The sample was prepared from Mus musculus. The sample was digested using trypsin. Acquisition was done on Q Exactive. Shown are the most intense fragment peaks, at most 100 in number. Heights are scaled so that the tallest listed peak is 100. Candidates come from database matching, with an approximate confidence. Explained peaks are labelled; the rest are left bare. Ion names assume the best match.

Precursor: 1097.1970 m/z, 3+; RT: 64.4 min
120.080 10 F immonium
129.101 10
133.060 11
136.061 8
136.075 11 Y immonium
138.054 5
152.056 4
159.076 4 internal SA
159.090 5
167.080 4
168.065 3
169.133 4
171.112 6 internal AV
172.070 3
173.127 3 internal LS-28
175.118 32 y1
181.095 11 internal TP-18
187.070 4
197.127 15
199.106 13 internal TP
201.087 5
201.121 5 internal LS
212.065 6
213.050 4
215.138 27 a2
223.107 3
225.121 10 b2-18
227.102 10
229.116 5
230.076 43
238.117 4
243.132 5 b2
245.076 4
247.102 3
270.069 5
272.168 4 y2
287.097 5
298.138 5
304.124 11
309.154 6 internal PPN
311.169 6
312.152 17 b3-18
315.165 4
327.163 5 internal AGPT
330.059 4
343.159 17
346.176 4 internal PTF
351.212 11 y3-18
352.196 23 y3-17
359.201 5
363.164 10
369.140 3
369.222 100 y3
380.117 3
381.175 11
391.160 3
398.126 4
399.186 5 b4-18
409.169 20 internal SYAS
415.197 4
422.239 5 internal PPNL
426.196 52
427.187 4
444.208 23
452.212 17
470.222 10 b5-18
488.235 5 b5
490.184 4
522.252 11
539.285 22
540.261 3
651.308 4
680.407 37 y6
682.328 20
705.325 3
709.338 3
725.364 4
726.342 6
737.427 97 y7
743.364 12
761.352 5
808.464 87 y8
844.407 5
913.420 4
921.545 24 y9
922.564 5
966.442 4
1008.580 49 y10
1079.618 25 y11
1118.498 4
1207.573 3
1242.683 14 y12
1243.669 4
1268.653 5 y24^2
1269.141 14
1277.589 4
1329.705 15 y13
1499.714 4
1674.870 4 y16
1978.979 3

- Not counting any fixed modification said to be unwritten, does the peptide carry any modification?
  Yes; phosphorylation on S7.

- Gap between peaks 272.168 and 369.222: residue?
  The spacing comes out at 97.054. That corresponds to proline (P), residue mass 97.053.

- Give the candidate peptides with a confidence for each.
  ELSSAVS[+79.9663]PPNLHSDTPTFSYASLAGPTIPPR (highly likely)

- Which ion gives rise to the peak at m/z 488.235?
  m/z 488.235: b5, the first 5 residues (ELSSA), charge 1+.